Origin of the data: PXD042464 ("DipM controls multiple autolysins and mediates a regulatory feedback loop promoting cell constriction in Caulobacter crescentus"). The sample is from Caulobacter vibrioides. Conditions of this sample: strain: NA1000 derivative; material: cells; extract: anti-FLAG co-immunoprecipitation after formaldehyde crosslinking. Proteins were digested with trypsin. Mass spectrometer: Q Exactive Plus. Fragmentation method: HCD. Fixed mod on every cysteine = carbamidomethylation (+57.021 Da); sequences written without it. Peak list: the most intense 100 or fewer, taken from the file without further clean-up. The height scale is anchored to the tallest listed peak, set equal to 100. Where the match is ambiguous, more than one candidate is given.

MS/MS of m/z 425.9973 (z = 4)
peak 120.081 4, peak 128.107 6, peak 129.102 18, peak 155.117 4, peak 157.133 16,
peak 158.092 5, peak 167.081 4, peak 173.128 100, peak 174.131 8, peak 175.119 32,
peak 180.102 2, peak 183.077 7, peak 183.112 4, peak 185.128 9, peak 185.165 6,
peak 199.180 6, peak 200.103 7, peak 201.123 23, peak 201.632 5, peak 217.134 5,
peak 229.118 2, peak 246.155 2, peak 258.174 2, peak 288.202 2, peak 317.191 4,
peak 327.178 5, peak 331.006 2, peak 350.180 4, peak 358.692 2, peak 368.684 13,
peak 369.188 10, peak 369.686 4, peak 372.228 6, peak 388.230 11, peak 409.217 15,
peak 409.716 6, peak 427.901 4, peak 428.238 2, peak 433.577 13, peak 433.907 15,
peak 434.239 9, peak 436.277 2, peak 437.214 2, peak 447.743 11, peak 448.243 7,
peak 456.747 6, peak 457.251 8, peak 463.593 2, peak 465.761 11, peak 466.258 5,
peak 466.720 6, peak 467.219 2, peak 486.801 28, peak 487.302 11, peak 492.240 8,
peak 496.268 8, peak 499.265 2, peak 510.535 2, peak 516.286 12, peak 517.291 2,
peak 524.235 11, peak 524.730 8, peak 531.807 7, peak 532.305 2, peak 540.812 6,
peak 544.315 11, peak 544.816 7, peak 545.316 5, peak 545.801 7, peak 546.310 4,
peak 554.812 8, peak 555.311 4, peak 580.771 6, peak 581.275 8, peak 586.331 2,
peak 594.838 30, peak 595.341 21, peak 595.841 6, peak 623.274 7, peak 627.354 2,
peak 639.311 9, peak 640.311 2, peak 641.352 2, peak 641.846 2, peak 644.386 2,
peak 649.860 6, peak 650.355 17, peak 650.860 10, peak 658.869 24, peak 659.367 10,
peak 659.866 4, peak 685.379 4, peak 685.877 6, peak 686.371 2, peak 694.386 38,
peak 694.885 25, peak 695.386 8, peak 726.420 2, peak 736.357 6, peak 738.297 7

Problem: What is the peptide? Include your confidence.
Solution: TVIAQTDTKVEALRR (high, 99%)

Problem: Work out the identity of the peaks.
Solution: IA-CO internal = 157.133; y1-NH3 = 158.092; a2 = 173.128; a2 M+1 = 174.131; y1 = 175.119; b2-H2O = 183.112; IA internal = 185.128; AQ internal = 200.103; b2 = 201.123; VE internal = 229.118; y4^2+ = 258.174; y6^2+ = 372.228; y7^2+ = 436.277; y8^2+ = 486.801; y8^2+ M+1 = 487.302; y9^2+ = 544.315; y9^2+ M+1 = 544.816; y9^2+ M+2 = 545.316; y10-NH3^2+ = 586.331; y10^2+ = 594.838; y10^2+ M+1 = 595.341; y10^2+ M+2 = 595.841; y5-NH3 = 627.354; y5 = 644.386; y11-H2O^2+ = 649.860; y11-NH3^2+ = 650.355; y11-NH3^2+ M+1 = 650.860; y11^2+ = 658.869; y11^2+ M+1 = 659.367; y11^2+ M+2 = 659.866; y12-H2O^2+ = 685.379; b13^2+ = 685.877; y12^2+ = 694.386; y12^2+ M+1 = 694.885; y12^2+ M+2 = 695.386; y6-NH3 = 726.420

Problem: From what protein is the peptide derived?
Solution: PspA/IM30 family regulatory protein (CCNA_02447, A0A0H3CC43), residues 122 to 136.

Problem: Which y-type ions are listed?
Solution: y1, y4, y5, y6, y7, y8, y9, y10, y11 and y12.

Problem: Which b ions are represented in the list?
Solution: b2 and b13.